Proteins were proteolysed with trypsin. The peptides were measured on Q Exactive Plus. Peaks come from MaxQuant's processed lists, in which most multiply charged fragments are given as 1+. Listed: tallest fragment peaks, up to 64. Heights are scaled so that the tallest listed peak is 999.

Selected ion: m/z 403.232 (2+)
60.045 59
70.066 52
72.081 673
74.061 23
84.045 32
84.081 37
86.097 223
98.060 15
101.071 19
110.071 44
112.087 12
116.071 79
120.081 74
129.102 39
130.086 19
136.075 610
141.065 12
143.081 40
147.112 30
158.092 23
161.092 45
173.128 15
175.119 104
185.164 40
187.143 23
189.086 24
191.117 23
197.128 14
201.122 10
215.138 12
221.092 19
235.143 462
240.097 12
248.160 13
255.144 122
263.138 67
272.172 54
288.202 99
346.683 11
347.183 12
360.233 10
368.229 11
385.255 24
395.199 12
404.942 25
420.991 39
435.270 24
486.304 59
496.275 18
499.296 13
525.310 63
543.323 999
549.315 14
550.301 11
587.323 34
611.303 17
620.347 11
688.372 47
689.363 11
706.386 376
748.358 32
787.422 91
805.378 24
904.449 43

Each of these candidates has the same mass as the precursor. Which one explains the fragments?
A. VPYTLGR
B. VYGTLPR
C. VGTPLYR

B, VYGTLPR.

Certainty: 99%
Assignments:
* 70.07 = immonium P
* 72.08 = immonium V
* 74.06 = immonium T
* 86.10 = immonium L/I
* 112.09 = immonium R-NH3
* 136.08 = immonium Y
* 158.09 = y1-NH3
* 175.12 = y1
* 187.14 = int TL-CO
* 197.13 = int TL-H2O
* 215.14 = int TL
* 221.09 = int YG
* 235.14 = a2
* 255.14 = y2-NH3
* 263.14 = b2
* 272.17 = y2
* 368.23 = y3-NH3
* 385.26 = y3
* 486.30 = y4
* 525.31 = y5-H2O
* 543.32 = y5
* 688.37 = y6-H2O
* 689.36 = y6-NH3
* 706.39 = y6